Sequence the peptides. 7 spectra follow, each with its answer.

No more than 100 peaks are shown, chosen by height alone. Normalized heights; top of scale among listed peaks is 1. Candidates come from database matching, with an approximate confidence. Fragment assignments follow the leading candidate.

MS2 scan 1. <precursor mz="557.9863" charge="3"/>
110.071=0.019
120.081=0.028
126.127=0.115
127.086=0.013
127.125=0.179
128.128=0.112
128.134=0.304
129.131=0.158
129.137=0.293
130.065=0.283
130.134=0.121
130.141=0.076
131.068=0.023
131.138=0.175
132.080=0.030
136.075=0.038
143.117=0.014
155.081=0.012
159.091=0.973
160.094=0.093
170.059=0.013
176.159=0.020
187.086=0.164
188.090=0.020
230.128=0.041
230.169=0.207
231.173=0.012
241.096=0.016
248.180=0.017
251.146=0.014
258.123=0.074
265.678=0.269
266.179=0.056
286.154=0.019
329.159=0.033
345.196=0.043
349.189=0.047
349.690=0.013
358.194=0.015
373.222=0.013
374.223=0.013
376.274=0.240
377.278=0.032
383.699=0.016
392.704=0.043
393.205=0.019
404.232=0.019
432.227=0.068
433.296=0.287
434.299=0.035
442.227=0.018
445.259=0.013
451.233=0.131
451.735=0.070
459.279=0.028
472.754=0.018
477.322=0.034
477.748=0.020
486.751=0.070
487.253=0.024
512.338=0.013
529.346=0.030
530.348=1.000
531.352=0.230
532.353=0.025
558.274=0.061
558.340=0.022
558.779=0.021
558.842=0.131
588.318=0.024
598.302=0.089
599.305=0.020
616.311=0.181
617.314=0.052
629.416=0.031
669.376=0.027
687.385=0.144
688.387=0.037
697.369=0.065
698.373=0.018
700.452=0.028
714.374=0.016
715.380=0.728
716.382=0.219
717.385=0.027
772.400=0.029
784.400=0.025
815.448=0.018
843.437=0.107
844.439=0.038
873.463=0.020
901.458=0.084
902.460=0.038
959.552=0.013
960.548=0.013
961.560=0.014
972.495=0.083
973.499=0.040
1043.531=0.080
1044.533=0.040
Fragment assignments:
mz,ion
376.274,y1 +K(+229.16)
433.296,y2 +G
530.348,y3 +P
265.678,y3 2+
629.416,y4 +V
700.452,y5 +A
345.196,b1 +(+229.16)-D
432.227,b2 +S
616.311,b4 +PS
715.380,b5 +V
901.458,b6 +W
972.495,b7 +A
1043.531,b8 +A
512.338,y3-H2O
598.302,b4-H2O
697.369,b5-H2O
404.232,a2
588.318,a4
687.385,a5
873.463,a6
127.086,int(PG-CO)
155.081,int(PG)
230.128,int(WA-CO)
258.123,int(WA)
286.154,int(VW)
329.159,int(WAA)
159.091,immonium W
230.169,cleaved tag
126.127,reporter ion
127.125,reporter ion
128.128,reporter ion
128.134,reporter ion
129.131,reporter ion
129.137,reporter ion
130.134,reporter ion
130.141,reporter ion
131.138,reporter ion
160.094,immonium W M+1
231.173,cleaved tag M+1
266.179,y3 2+ M+1
377.278,y1 M+1
434.299,y2 M+1
531.352,y3 M+1
532.353,y3 M+2
599.305,b4-H2O M+1
617.314,b4 M+1
688.387,a5 M+1
698.373,b5-H2O M+1
716.382,b5 M+1
717.385,b5 M+2
902.460,b6 M+1
973.499,b7 M+1
1044.533,b8 M+1
Proposed peptide: (+229.16)-DSPSVWAAVPGK(+229.16)
Certainty: very strong

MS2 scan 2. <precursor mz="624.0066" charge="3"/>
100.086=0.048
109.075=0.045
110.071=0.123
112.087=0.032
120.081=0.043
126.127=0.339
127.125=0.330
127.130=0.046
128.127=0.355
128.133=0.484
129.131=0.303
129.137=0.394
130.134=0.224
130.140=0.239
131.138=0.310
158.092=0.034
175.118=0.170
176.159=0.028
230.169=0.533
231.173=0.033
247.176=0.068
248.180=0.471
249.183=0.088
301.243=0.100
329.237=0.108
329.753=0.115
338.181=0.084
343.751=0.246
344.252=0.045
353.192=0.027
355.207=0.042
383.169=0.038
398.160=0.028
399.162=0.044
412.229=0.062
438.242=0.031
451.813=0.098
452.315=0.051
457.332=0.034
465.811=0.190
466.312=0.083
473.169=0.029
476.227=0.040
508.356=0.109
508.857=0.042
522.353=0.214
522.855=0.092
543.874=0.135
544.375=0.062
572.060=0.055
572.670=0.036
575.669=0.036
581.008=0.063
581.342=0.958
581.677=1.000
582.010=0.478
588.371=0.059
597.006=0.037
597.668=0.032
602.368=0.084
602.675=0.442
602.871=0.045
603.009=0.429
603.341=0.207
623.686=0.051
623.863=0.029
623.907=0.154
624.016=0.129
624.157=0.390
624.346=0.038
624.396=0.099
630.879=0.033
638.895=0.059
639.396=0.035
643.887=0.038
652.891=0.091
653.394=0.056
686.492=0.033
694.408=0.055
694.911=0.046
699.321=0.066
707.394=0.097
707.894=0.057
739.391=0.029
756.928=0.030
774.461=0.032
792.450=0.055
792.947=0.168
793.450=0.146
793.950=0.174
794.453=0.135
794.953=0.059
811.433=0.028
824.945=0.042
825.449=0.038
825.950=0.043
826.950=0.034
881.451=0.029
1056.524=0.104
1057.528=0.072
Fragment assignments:
mz,ion
175.118,y1 +R
329.237,b1 +(+229.16)-V
686.492,b2 +K(+229.16)
343.751,b2 2+
465.811,b4 2+ +PF
522.353,b5 2+ +I
602.368,b6 2+ +C(+57.02)
652.891,b7 2+ +T
158.092,y1-NH3
355.207,y3-CH4SO
643.887,b7-H2O 2+
301.243,a1
602.675,precursor-CH4SO 3+
112.087,immonium R-NH3
120.081,immonium F
230.169,cleaved tag
126.127,reporter ion
127.125,reporter ion
127.130,reporter ion
128.127,reporter ion
128.133,reporter ion
129.131,reporter ion
129.137,reporter ion
130.134,reporter ion
130.140,reporter ion
131.138,reporter ion
231.173,cleaved tag M+1
344.252,b2 2+ M+1
466.312,b4 2+ M+1
522.855,b5 2+ M+1
602.871,b6 2+ M+1
603.009,precursor-CH4SO 3+ M+1
603.341,precursor-CH4SO 3+ M+2
653.394,b7 2+ M+1
Proposed peptide: (+229.16)-VK(+229.16)PFIC(+57.02)TM(+15.99)PM(+15.99)R
Certainty: very strong

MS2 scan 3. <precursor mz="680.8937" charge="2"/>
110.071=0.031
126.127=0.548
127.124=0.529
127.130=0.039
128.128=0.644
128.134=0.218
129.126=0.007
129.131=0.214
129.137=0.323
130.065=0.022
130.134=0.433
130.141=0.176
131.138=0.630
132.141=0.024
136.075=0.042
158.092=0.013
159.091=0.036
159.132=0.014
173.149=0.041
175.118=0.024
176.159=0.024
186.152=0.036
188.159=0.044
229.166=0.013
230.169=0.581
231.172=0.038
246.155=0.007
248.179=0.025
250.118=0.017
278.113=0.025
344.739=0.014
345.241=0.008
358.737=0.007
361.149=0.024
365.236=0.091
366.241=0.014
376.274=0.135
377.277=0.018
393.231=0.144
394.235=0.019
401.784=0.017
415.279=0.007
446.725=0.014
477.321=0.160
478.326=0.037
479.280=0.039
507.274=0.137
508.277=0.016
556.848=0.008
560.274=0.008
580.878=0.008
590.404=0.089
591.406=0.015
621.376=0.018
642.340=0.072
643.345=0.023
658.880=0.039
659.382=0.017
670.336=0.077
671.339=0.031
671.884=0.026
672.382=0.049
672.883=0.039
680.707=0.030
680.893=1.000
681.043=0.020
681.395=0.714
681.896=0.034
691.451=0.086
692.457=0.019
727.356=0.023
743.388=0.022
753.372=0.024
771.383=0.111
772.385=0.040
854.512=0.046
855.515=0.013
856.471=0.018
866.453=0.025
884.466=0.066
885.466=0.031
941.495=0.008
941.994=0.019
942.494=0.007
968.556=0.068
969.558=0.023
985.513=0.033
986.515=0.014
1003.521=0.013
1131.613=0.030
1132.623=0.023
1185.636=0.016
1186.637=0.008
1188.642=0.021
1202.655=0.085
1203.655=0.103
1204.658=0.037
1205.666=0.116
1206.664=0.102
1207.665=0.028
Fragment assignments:
mz,ion
376.274,y1 +K(+229.16)
477.321,y2 +T
590.404,y3 +I
691.451,y4 +T
854.512,y5 +Y
968.556,y6 +N
393.231,b1 +(+229.16)-Y
507.274,b2 +N
670.336,b3 +Y
771.383,b4 +T
884.466,b5 +I
985.513,b6 +T
753.372,b4-H2O
866.453,b5-H2O
365.236,a1
479.280,a2
642.340,a3
743.388,a4
856.471,a5
671.884,precursor-H2O 2+
672.382,precursor-NH3 2+
680.893,precursor 2+
250.118,int(NY-CO)
278.113,int(NY)
136.075,immonium Y
230.169,cleaved tag
126.127,reporter ion
127.124,reporter ion
127.130,reporter ion
128.128,reporter ion
128.134,reporter ion
129.126,reporter ion
129.131,reporter ion
129.137,reporter ion
130.134,reporter ion
130.141,reporter ion
131.138,reporter ion
132.141,reporter ion M+1
231.172,cleaved tag M+1
366.241,a1 M+1
377.277,y1 M+1
394.235,b1 M+1
478.326,y2 M+1
508.277,b2 M+1
591.406,y3 M+1
643.345,a3 M+1
671.339,b3 M+1
672.883,precursor-NH3 2+ M+1
681.395,precursor 2+ M+1
681.896,precursor 2+ M+2
692.457,y4 M+1
772.385,b4 M+1
855.515,y5 M+1
885.466,b5 M+1
969.558,y6 M+1
986.515,b6 M+1
Proposed peptide: (+229.16)-YNYTITK(+229.16)
Certainty: very strong

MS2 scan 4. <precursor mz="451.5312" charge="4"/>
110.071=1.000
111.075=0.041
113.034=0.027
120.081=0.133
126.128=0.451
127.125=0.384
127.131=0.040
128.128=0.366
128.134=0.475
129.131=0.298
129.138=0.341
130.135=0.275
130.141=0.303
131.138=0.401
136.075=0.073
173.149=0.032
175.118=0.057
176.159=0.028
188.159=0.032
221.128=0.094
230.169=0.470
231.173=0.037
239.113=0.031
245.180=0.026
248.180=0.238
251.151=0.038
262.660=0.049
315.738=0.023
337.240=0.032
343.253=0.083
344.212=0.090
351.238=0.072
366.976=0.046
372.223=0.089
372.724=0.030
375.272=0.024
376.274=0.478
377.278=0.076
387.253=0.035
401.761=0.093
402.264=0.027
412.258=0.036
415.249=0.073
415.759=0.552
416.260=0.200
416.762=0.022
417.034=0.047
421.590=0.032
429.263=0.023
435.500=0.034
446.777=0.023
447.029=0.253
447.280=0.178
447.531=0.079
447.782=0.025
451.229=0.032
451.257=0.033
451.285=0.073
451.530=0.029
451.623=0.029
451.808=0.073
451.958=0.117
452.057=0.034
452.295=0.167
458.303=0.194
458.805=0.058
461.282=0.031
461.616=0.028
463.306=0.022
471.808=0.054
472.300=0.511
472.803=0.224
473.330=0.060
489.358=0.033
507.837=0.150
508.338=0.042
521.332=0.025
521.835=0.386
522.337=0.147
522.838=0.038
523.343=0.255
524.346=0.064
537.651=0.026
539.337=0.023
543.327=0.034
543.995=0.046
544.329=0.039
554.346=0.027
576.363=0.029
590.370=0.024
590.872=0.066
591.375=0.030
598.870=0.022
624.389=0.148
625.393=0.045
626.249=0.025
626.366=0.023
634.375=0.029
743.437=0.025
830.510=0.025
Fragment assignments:
mz,ion
376.274,y1 +K(+229.16)
523.343,y2 +F
624.389,y3 +T
344.212,b1 +(+229.16)-N
351.238,b2 2+ +K(+229.16)
830.510,b3 +E
415.759,b3 2+
472.300,b4 2+ +I
521.835,b5 2+ +V
590.370,b6 2+ +H
743.437,y4-H2O
372.223,y4-H2O 2+
447.029,precursor-H2O 4+
451.530,precursor 4+
239.113,int(HT)
110.071,immonium H
120.081,immonium F
230.169,cleaved tag
126.128,reporter ion
127.125,reporter ion
127.131,reporter ion
128.128,reporter ion
128.134,reporter ion
129.131,reporter ion
129.138,reporter ion
130.135,reporter ion
130.141,reporter ion
131.138,reporter ion
111.075,immonium H M+1
231.173,cleaved tag M+1
372.724,y4-H2O 2+ M+1
377.278,y1 M+1
416.260,b3 2+ M+1
416.762,b3 2+ M+2
447.280,precursor-H2O 4+ M+1
447.531,precursor-H2O 4+ M+2
447.782,precursor-H2O 4+ M+3
472.803,b4 2+ M+1
522.337,b5 2+ M+1
522.838,b5 2+ M+2
524.346,y2 M+1
625.393,y3 M+1
Proposed peptide: (+229.16)-NK(+229.16)EIVHTFK(+229.16)
Certainty: very strong

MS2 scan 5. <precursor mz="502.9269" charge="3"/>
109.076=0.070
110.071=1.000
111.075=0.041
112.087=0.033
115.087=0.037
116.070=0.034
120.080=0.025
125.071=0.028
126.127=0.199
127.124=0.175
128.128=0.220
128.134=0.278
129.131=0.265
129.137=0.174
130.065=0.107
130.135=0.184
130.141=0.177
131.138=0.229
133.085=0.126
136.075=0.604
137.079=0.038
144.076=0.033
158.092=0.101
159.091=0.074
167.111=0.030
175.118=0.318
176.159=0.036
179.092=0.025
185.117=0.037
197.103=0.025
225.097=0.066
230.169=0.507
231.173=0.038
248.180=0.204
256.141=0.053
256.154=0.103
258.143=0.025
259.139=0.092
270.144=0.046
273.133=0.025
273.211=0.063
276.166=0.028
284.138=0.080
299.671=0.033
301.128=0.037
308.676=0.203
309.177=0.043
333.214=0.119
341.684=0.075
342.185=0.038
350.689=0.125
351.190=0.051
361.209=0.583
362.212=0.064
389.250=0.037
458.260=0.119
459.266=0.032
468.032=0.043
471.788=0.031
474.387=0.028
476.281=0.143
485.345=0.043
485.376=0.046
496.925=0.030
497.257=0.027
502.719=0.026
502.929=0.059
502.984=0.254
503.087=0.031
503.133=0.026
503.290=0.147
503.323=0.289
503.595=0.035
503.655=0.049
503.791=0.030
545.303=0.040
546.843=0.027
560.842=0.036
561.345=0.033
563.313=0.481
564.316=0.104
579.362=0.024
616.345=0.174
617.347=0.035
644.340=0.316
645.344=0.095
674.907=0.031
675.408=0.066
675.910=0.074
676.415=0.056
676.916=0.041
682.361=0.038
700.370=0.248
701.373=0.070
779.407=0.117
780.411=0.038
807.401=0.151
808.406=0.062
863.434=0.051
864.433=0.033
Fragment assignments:
mz,ion
175.118,y1 +R
276.166,y2 +T
389.250,y3 +L
476.281,y4 +S
563.313,y5 +S
700.370,y6 +H
350.689,y6 2+
863.434,y7 +Y
361.209,b1 +(+229.16)-M
458.260,b2 +P
644.340,b3 +W
807.401,b4 +Y
158.092,y1-NH3
259.139,y2-NH3
545.303,y5-H2O
682.361,y6-H2O
341.684,y6-H2O 2+
333.214,a1
616.345,a3
779.407,a4
496.925,precursor-H2O 3+
502.929,precursor 3+
197.103,int(HS-CO)
225.097,int(HS)
256.141,int(PW-CO)
273.133,int(YH-CO)
284.138,int(PW)
301.128,int(YH)
110.071,immonium H
112.087,immonium R-NH3
136.075,immonium Y
159.091,immonium W
230.169,cleaved tag
126.127,reporter ion
127.124,reporter ion
128.128,reporter ion
128.134,reporter ion
129.131,reporter ion
129.137,reporter ion
130.135,reporter ion
130.141,reporter ion
131.138,reporter ion
111.075,immonium H M+1
137.079,immonium Y M+1
231.173,cleaved tag M+1
342.185,y6-H2O 2+ M+1
351.190,y6 2+ M+1
362.212,b1 M+1
459.266,b2 M+1
497.257,precursor-H2O 3+ M+1
564.316,y5 M+1
617.347,a3 M+1
645.344,b3 M+1
701.373,y6 M+1
780.411,a4 M+1
808.406,b4 M+1
864.433,y7 M+1
Proposed peptide: (+229.16)-MPWYHSSLTR
Certainty: very strong

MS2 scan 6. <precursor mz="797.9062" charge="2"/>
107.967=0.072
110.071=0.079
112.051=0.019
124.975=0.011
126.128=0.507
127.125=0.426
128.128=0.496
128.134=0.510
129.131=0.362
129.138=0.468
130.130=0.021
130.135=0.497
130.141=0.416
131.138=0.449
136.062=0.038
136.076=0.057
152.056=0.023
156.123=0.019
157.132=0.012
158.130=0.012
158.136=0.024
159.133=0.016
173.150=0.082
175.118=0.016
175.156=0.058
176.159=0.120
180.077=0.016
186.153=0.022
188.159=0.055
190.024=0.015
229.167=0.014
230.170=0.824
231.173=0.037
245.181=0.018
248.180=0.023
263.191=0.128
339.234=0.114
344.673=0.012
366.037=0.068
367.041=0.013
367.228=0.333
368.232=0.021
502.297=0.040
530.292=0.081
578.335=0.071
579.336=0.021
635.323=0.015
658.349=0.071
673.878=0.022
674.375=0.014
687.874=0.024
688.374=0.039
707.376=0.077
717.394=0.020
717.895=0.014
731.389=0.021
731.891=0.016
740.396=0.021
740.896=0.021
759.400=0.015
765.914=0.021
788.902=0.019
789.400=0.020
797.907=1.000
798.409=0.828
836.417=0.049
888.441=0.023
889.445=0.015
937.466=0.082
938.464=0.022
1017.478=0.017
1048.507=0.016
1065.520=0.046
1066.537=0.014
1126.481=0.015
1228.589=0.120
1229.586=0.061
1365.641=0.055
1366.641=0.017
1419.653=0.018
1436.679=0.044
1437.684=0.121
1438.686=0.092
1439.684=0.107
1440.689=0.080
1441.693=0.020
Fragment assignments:
mz,ion
578.335,y3 +K(+229.16)SD
707.376,y4 +E
836.417,y5 +E
937.466,y6 +T
1065.520,y7 +Q
1228.589,y8 +Y
367.228,b1 +(+229.16)-H
530.292,b2 +Y
658.349,b3 +Q
759.400,b4 +T
888.441,b5 +E
1017.478,b6 +E
687.874,b7 2+ +K(+229.16)
731.389,b8 2+ +S
1048.507,y7-NH3
339.234,a1
502.297,a2
788.902,precursor-H2O 2+
789.400,precursor-NH3 2+
797.907,precursor 2+
717.394,int(TEEK(+229.16))
110.071,immonium H
136.076,immonium Y
230.170,cleaved tag
126.128,reporter ion
127.125,reporter ion
128.128,reporter ion
128.134,reporter ion
129.131,reporter ion
129.138,reporter ion
130.130,reporter ion
130.135,reporter ion
130.141,reporter ion
131.138,reporter ion
231.173,cleaved tag M+1
368.232,b1 M+1
579.336,y3 M+1
688.374,b7 2+ M+1
731.891,b8 2+ M+1
798.409,precursor 2+ M+1
889.445,b5 M+1
938.464,y6 M+1
1229.586,y8 M+1
Proposed peptide: (+229.16)-HYQTEEK(+229.16)SD
Certainty: very strong

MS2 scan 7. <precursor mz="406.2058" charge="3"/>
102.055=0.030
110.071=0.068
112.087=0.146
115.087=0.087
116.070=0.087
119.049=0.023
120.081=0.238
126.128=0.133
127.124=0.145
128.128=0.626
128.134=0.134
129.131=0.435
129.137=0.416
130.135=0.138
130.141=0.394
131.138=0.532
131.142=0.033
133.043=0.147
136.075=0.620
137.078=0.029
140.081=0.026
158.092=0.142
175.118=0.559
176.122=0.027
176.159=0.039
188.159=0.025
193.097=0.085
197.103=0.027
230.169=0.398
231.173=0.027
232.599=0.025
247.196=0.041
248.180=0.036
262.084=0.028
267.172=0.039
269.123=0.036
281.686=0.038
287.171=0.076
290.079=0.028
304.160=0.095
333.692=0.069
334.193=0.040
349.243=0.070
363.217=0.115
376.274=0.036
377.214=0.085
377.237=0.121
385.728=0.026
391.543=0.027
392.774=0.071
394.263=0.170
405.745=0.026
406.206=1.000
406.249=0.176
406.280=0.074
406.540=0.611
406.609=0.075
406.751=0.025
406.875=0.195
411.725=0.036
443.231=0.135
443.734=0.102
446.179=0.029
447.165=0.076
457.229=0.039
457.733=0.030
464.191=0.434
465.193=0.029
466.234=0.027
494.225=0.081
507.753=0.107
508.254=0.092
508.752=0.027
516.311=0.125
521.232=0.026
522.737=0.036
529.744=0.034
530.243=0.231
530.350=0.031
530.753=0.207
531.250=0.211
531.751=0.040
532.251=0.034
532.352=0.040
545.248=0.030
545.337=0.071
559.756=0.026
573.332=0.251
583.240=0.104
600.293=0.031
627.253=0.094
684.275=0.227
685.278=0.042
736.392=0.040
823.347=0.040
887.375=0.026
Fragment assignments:
mz,ion
175.118,y1 +R
304.160,y2 +E
464.191,y3 +C(+57.02)
232.599,y3 2+
627.253,y4 +Y
684.275,y5 +G
377.237,b1 +(+229.16)-F
267.172,b2 2+ +R
377.214,b4 2+ +GY
457.229,b5 2+ +C(+57.02)
158.092,y1-NH3
446.179,y3-H2O
447.165,y3-NH3
823.347,y6-NH3
516.311,b2-NH3
573.332,b3-NH3
287.171,b3-NH3 2+
736.392,b4-NH3
349.243,a1
406.206,precursor 3+
262.084,int(C(+57.02)E-CO)
290.079,int(C(+57.02)E)
102.055,immonium E
112.087,immonium R-NH3
120.081,immonium F
133.043,immonium C(cam)
136.075,immonium Y
230.169,cleaved tag
126.128,reporter ion
127.124,reporter ion
128.128,reporter ion
128.134,reporter ion
129.131,reporter ion
129.137,reporter ion
130.135,reporter ion
130.141,reporter ion
131.138,reporter ion
131.142,reporter ion
137.078,immonium Y M+1
176.122,y1 M+1
231.173,cleaved tag M+1
406.540,precursor 3+ M+1
406.875,precursor 3+ M+2
457.733,b5 2+ M+1
465.193,y3 M+1
685.278,y5 M+1
Proposed peptide: (+229.16)-FRGYC(+57.02)ER
Certainty: very strong

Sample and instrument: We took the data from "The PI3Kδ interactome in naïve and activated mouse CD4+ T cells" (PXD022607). This one is from Mus musculus. Experimental condition: material: CD4+ T cell blasts; extract: streptavidin affinity purification; mixed: p110δ-AviTag vs control pull-down, unstimulated vs TCR-stimulated. Proteins were cut into peptides with trypsin. Which instrument and fragmentation? Q Exactive Plus and HCD.